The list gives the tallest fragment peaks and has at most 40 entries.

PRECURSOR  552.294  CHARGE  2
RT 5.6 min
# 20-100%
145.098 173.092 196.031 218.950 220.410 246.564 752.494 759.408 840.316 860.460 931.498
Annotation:
m/z 145.098: a(2)
m/z 173.092: b(2)
m/z 759.408: y(7)
m/z 860.460: y(8)
m/z 931.498: y(9)
ID: TAATTGNNVVR
How sure: high
Other candidates: none close
Modifications: none | Elemental formula: C44H78N16O17 | Matched intensity: 55% | Source protein: CoA-disulfide reductase (CPZ25_019320, A0A4V1GMI2) | Observed mass: 1102.573 Da | Stretches of unproven order: T1-A2, T5-R11

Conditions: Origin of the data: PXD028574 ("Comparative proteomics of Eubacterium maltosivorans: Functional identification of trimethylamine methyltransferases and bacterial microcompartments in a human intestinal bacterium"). Taxon: Eubacterium maltosivorans. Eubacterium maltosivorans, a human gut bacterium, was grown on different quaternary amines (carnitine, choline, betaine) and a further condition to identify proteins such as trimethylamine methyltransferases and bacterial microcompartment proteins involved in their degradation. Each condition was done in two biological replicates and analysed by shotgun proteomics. The proteins underwent trypsin digestion. Mass spectrometer: Orbitrap Exploris 480. Fragmentation method: HCD.